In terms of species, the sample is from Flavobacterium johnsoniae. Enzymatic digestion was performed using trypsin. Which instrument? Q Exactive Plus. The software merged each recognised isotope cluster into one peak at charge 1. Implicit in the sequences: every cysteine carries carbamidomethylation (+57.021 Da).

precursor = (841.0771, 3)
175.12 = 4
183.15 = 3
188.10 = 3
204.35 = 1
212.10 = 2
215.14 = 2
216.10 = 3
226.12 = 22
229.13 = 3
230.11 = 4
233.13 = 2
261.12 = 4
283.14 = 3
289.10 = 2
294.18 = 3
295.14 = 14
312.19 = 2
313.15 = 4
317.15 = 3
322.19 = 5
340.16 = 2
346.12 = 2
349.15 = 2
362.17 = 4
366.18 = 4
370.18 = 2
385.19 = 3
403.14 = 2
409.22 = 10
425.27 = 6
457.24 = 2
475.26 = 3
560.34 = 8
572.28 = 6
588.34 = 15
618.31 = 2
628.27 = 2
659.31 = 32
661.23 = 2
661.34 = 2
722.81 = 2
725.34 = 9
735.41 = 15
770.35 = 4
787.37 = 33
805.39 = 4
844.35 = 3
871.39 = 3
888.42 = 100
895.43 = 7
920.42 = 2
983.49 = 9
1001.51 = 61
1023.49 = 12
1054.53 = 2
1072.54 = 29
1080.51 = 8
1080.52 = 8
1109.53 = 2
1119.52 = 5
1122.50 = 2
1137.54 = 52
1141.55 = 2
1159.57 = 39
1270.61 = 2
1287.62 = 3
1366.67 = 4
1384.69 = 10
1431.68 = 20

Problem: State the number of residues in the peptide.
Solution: 22 residues long.

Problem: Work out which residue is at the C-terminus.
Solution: R (arginine).

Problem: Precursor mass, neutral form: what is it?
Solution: Neutral mass = 3 × (m/z − 1.00728) = 2520.209 Da.

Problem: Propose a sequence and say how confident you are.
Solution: YPTLLFCQGGPQSALTQSYSFR
Estimated probability: 99%

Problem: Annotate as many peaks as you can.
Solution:
175.12  y1
322.19  y2
409.22  y3
572.28  y4
659.31  y5
787.37  y6
888.42  y7
1001.51  y8
1072.54  y9
1159.57  y10
1287.62  y11
1384.69  y12
261.12  b2
362.17  b3
475.26  b4
588.34  b5
735.41  b6
895.43  b7
1023.49  b8
1080.52  b9
1137.54  b10
770.35  y6-NH3
385.19  y6-H2O(2+)
871.39  y7-NH3
983.49  y8-H2O
1054.53  y9-H2O
1270.61  y11-NH3
1366.67  y12-H2O
457.24  b4-H2O
1119.52  b10-H2O
1431.68  b13-H2O
233.13  a2
560.34  a5
188.10  internal-QS-CO
212.10  internal-GGP
215.14  internal-TL
216.10  internal-QS
226.12  internal-PQ
230.11  internal-TQ
283.14  internal-GPQ
289.10  internal-CQ
294.18  internal-PTL-H2O
295.14  internal-PQS-H2O
312.19  internal-PTL
313.15  internal-PQS
317.15  internal-TQS
340.16  internal-QGGP
346.12  internal-CQG
403.14  internal-CQGG
425.27  internal-PTLL

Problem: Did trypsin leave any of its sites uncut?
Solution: None.

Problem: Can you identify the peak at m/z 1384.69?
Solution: m/z 1384.69 is identified as y12, representing the last 12 residues (PQSALTQSYSFR), charge 1+.

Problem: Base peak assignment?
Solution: For m/z 888.42, the assignment is y7: the last 7 residues (TQSYSFR), charge 1+.